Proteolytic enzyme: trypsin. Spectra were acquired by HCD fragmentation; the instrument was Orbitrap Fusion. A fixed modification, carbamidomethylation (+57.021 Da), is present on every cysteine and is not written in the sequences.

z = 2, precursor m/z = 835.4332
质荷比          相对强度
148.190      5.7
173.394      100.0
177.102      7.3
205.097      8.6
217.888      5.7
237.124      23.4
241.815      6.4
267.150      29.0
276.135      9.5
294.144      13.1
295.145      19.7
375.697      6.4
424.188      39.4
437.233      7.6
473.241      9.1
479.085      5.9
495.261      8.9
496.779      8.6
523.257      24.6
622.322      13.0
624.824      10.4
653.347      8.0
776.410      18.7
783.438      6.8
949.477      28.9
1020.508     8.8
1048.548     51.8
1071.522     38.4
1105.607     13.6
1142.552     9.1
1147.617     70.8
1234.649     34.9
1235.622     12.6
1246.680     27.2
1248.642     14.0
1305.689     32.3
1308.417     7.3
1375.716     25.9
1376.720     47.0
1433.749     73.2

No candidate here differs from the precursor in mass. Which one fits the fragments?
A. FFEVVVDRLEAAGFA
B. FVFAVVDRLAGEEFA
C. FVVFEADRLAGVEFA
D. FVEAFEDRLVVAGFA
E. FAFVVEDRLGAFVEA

FFEVVVDRLEAAGFA (A).

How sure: 99%
Matched peaks: 177.102 (GF-CO internal), 205.097 (GF internal), 237.124 (y_2), 267.150 (a_2), 276.135 (y_3-H2O), 294.144 (y_3), 295.145 (b_2), 424.188 (b_3), 495.261 (a_4), 523.257 (b_4), 622.322 (b_5), 653.347 (b_11++), 949.477 (y_9), 1048.548 (y_10), 1105.607 (b_9), 1147.617 (y_11), 1234.649 (b_10), 1246.680 (y_12), 1305.689 (b_11), 1375.716 (y_13), 1376.720 (b_12), 1433.749 (b_13)